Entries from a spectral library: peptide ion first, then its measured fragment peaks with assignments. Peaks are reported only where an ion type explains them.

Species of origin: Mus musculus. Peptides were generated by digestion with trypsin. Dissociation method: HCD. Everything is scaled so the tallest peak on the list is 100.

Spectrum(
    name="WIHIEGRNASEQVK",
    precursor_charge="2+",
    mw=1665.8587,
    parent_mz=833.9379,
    msms={101.0714: (9, "imm. Q"), 110.0716: (100, "imm. H"), 129.1024: (24, "y1-H2O"), 130.0864: (20, "y1-NH3"), 147.1128: (27, "y1"), 159.0917: (10, "imm. W"), 223.1554: (21, "int IH-CO"), 246.1813: (13, "y2"), 251.1504: (24, "int IH"), 272.1756: (27, "a2"), 356.2287: (5, "y3-H2O"), 357.2132: (6, "y3-NH3"), 419.2185: (9, "b3-H2O"), 437.2294: (45, "b3"), 457.2440: (6, "y8-H2O 2+"), 675.8440: (6, "y12-NH3 2+"), 684.3546: (24, "y12 2+"), 684.8558: (25, "y12 2+ iso1"), 711.3487: (7, "b12 2+"), 988.5177: (10, "y9"), 1100.5404: (5, "y10-NH3"), 1117.5602: (14, "y10"), 1230.6459: (15, "y11"), 1293.6349: (8, "b11"), 1294.6373: (8, "b11 iso1"), 1367.7047: (10, "y12"), 1368.7056: (11, "y12 iso1")}
)
Conf.: high

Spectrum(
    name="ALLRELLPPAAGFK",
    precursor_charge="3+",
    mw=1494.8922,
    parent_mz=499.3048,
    msms={120.0811: (100, "imm. F"), 129.1024: (96, "y1-H2O"), 130.0865: (35, "y1-NH3"), 141.1022: (9, "int PA-CO"), 147.1128: (43, "y1"), 157.1337: (27, "a2"), 169.0973: (16, "int PA"), 183.1496: (21, "int LP-CO"), 185.1284: (9, "b2"), 195.1128: (5, "int PP"), 211.1444: (16, "int LP"), 240.1345: (14, "int PAA"), 266.1501: (8, "int PPA"), 276.1345: (9, "int AGF"), 294.1816: (9, "y2"), 295.6685: (20, "y6 2+"), 297.1558: (9, "int PAAG"), 337.1868: (15, "int PPAA"), 344.1945: (42, "y7 2+"), 351.2035: (16, "y3"), 394.2080: (5, "int PPAAG"), 422.2395: (24, "y4"), 444.2247: (16, "int PAAGF"), 454.3132: (11, "b4"), 493.2777: (20, "y5"), 512.3187: (9, "int LLRE"), 541.2770: (10, "int PPAAGF"), 555.3604: (16, "a5"), 583.3564: (44, "b5"), 590.3299: (73, "y6"), 668.4457: (57, "a6"), 687.3824: (75, "y7"), 696.4396: (87, "b6"), 781.5292: (67, "a7"), 809.5245: (56, "b7")}
)
Conf.: high

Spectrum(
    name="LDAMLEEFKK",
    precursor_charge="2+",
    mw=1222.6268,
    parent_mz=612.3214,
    msms={102.0554: (12, "imm. E"), 104.0533: (15, "imm. M"), 120.0811: (29, "imm. F"), 129.1024: (100, "y1-H2O"), 130.0865: (26, "y1-NH3"), 147.1129: (37, "y1"), 159.0767: (9, "int DA-CO"), 175.0901: (14, "int AM-CO"), 187.0714: (7, "int DA"), 201.1236: (38, "a2"), 203.0850: (11, "int AM"), 215.1391: (9, "int LE-CO"), 217.1371: (12, "int ML-CO"), 229.1183: (81, "b2"), 243.1341: (18, "int LE"), 245.1312: (6, "int ML"), 257.1973: (5, "y2-H2O"), 259.0926: (8, "int EE"), 275.2079: (16, "y2"), 276.1707: (22, "int FK"), 300.1554: (39, "b3"), 318.1114: (12, "int DAM"), 372.1772: (13, "int LEE"), 405.2143: (5, "int EFK"), 406.1599: (3, "int EEF"), 422.2758: (18, "y3"), 431.1957: (5, "b4"), 462.7457: (3, "y7 2+"), 551.3193: (10, "y4"), 680.3626: (12, "y5"), 793.4470: (17, "y6"), 924.4847: (10, "y7"), 995.5190: (9, "y8"), 1110.5474: (3, "y9")}
)
Conf.: high

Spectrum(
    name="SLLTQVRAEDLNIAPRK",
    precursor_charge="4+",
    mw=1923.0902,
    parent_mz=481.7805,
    msms={101.0714: (3, "imm. Q"), 129.1025: (4, "y1-H2O"), 130.0865: (2, "y1-NH3"), 147.1129: (2, "y1"), 173.1287: (100, "a2"), 183.1129: (2, "b2-H2O"), 187.1443: (8, "int LT-CO"), 197.1290: (2, "int LT-H2O"), 200.1396: (4, "int QV-CO"), 201.1236: (19, "b2"), 215.1394: (5, "int LT"), 228.1343: (4, "int QV"), 230.1137: (4, "int TQ"), 236.1553: (1, "y4 2+"), 254.1612: (4, "int PR"), 383.2400: (5, "y3-NH3"), 400.2668: (19, "y3"), 454.2761: (2, "y4-NH3"), 471.3040: (28, "y4"), 584.3882: (12, "y5"), 681.4059: (3, "y6-NH3"), 682.8800: (2, "y12-NH3 2+"), 698.4312: (10, "y6"), 746.9173: (3, "y13-NH3 2+"), 755.4289: (6, "y13 2+"), 797.4412: (4, "y14-NH3 2+"), 805.9525: (7, "y14 2+"), 806.4538: (8, "y14 2+ iso1"), 811.5142: (3, "y7")}
)
Conf.: high

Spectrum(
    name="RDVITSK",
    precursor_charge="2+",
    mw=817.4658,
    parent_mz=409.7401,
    msms={101.1077: (6, "imm. K"), 112.0872: (8, "imm. R-NH3"), 129.1023: (100, "y1-H2O"), 130.0863: (63, "y1-NH3"), 147.1127: (56, "y1"), 171.0764: (12, "int TS-H2O"), 189.0869: (8, "int TS"), 216.1343: (17, "y2-H2O"), 217.1182: (4, "y2-NH3"), 234.1448: (35, "y2"), 255.1086: (14, "b2-NH3"), 272.1351: (29, "b2"), 284.1660: (5, "b5-H2O 2+"), 335.1924: (10, "y3"), 343.2087: (12, "a3"), 354.1767: (7, "b3-NH3"), 371.2034: (48, "b3"), 400.7354: (8, "prec-H2O 2+"), 456.2926: (35, "a4"), 484.2877: (39, "b4"), 557.3401: (17, "a5"), 567.3248: (27, "b5-H2O"), 585.3344: (18, "b5"), 644.3726: (19, "a6"), 654.3564: (8, "b6-H2O"), 672.3665: (14, "b6")}
)
Conf.: high

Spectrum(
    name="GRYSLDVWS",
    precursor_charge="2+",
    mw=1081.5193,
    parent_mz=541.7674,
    msms={106.0504: (3, "y1"), 136.0759: (7, "imm. Y"), 159.0918: (83, "imm. W"), 173.1286: (4, "int SL-CO"), 197.1034: (4, "b2-NH3"), 201.1235: (3, "int SL"), 214.1300: (3, "b2"), 292.1292: (5, "y2"), 464.2256: (2, "b4"), 489.2478: (2, "b8 2+"), 549.3146: (3, "a5"), 577.3109: (2, "b5"), 674.3250: (2, "b6-H2O"), 692.3363: (100, "b6"), 763.4102: (5, "a7"), 791.4047: (18, "b7")}
)
Conf.: high